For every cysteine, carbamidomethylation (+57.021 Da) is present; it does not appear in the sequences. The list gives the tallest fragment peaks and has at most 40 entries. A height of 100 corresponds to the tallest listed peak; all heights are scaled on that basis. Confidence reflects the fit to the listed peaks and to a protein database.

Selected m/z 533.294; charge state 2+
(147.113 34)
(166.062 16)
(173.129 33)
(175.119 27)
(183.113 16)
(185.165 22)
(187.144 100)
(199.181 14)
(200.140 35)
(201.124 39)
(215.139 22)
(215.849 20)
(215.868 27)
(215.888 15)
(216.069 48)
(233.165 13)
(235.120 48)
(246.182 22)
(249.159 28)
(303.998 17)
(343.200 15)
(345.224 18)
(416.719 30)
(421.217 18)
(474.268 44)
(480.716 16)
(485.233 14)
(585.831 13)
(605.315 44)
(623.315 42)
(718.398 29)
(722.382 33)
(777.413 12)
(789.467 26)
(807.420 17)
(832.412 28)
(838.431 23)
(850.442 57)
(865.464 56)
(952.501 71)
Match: ISFLTEEVK
Posterior probability: 0.99
Formula: C49H80N10O16
Calculated monoisotopic mass: 1064.5754 Da
Intensity explained: 29%
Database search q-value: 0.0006
Protein: A-kinase anchoring protein 9 (AKAP9, A0A3Q1MK49)
Protein's organism: Bos taurus
Neutral mass: 1064.573 Da
Peak annotations:
- y1, 147.11
- a2, 173.13
- b2-H2O, 183.11
- b2, 201.12
- y2, 246.18
- y5, 605.32
- y6, 718.40
- y7, 865.46
- y8, 952.50

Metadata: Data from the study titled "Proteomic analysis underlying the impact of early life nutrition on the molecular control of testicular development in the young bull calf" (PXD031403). The sample material stems from Bos taurus. Conditions of this sample: material: testes parenchyma. Proteolysis: trypsin. Instrument = Q Exactive; fragmentation = HCD.